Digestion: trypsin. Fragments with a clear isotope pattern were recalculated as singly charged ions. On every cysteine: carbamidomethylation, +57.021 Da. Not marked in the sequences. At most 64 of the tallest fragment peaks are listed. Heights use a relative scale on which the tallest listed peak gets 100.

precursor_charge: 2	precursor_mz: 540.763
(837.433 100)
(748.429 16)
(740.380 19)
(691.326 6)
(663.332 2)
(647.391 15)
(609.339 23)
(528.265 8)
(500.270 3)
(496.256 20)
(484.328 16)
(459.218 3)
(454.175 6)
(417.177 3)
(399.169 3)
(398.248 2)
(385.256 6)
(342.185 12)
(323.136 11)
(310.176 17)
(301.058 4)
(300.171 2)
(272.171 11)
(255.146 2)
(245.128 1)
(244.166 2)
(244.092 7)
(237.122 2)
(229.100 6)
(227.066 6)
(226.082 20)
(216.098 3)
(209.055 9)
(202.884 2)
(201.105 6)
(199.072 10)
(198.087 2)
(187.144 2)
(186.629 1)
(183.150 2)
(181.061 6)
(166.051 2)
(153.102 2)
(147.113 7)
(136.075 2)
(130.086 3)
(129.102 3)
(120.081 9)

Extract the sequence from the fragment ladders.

A neutral mass of 1079.511 Da follows from the precursor at m/z 540.763 with charge 2+.

In the y series, reading runs from the C-terminus and begins at water plus a proton (19.018):
y1 147.113: +128.095 = K
y2 310.176: +163.063 = Y
y3 496.256: +186.080 = W
y4 609.339: +113.083 = L/I
y5 740.380: +131.041 = M
y6 837.433: +97.053 = P
How far from the last y ion to MH+? 243.09 = possibly D + Q, or E + N, or G + W (order not shown)

Reading, N- to C-terminus: [gap 243.09]PMLWYK (unresolved stretches are given as masses). L = Leu or Ile.

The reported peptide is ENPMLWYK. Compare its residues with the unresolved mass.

EN accounts for the 243.09 gap (calc. 243.086).
Calculated mass 1079.511 Da; observed 1079.511 Da.

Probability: 99%
Assigned peaks:
129.102 y1-H2O
130.086 y1-NH3
136.075 immonium Y
147.113 y1
201.105 int. PM-CO
216.098 a2
226.082 b2-H2O
227.066 b2-NH3
229.100 int. PM
244.092 b2
300.171 int. LW
310.176 y2
323.136 b3-H2O
342.185 int. PML
454.175 b4-H2O
496.256 y3
528.265 int. PMLW
609.339 y4
691.326 int. PMLWY
740.380 y5
837.433 y6